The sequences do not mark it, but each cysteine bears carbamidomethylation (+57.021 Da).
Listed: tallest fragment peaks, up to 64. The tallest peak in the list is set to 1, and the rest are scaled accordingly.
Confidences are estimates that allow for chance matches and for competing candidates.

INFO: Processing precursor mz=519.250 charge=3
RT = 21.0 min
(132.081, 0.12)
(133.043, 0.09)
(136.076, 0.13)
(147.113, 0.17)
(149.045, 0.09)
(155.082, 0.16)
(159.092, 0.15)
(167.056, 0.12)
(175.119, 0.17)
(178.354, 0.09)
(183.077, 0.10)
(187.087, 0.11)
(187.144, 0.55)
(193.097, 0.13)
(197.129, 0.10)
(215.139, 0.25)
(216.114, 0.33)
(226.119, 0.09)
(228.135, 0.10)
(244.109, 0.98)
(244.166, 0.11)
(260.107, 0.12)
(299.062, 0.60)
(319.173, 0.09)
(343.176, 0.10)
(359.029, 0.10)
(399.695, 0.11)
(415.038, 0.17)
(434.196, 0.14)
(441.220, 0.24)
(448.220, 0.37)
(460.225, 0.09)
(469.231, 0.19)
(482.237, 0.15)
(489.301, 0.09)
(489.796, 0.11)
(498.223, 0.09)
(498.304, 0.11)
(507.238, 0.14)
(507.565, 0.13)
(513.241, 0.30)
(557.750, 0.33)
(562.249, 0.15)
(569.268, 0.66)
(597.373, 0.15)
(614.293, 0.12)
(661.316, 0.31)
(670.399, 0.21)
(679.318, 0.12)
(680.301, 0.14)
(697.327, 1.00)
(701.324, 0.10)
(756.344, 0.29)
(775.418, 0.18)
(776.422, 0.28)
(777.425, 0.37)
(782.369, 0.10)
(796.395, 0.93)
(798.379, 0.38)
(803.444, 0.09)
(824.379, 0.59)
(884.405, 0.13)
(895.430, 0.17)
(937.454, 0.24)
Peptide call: KCLCVPPGYYGNK
Probability: 0.90
Elemental formula: C69H106N18O19S2
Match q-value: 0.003
Residues whose order the peaks leave open: K1-C4, G8-N12
Explained peaks: 133.04 immonium C(cam); 136.08 immonium Y; 147.11 y1; 193.10 b3-NH3^2; 399.70 y7^2; 448.22 y8^2; 562.25 b4; 661.32 b5; 701.32 y6; 798.38 y7; 895.43 y8

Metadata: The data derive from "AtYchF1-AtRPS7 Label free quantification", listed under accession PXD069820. Material from Arabidopsis thaliana was analysed. Label-free proteomics of Arabidopsis seedlings overexpressing AtYchF1 or AtRPS7 in their respective knockdown mutant backgrounds. Lines expressing interaction-deficient mutant forms are included to assess the functional significance of the YchF1–RPS7 interaction, with Columbia wild type as a control. The sample: material: whole seedlings; time: 11 days old. Protein cleavage by trypsin. Instrument and fragmentation method: Orbitrap Fusion Lumos, HCD.